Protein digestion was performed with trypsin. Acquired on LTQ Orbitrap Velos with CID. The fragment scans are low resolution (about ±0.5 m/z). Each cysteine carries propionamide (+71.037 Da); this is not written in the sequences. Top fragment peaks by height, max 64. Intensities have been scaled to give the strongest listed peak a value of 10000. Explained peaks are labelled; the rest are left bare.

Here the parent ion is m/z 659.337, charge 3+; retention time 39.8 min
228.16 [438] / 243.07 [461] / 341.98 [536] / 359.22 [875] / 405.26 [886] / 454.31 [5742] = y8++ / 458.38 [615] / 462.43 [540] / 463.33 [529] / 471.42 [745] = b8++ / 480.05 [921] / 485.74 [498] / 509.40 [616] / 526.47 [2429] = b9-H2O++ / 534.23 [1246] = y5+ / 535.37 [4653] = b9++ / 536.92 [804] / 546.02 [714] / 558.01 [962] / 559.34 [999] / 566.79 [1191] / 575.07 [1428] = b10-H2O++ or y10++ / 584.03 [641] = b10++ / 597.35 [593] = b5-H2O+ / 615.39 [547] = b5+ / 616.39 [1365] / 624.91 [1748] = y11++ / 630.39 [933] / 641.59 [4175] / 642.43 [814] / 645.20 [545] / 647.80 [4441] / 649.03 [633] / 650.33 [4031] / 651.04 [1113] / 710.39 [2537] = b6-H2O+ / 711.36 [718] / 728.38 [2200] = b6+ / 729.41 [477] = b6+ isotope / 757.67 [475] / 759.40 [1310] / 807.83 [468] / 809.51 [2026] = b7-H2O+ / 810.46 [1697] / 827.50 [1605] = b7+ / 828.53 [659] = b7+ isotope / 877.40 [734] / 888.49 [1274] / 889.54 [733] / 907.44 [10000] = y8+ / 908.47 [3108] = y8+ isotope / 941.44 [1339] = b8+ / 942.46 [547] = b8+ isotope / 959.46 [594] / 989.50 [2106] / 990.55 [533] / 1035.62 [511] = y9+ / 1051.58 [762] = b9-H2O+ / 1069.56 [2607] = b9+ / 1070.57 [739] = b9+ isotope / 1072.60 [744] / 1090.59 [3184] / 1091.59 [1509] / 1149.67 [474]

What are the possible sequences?
ETDRIIVNQPFEATNTK
Match confidence: 0.90

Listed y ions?
y5, y8, y9 and y11.

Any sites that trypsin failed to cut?
The sequence shows 1: after R4.

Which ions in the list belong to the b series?
b5, b6, b7, b8, b9 and b10.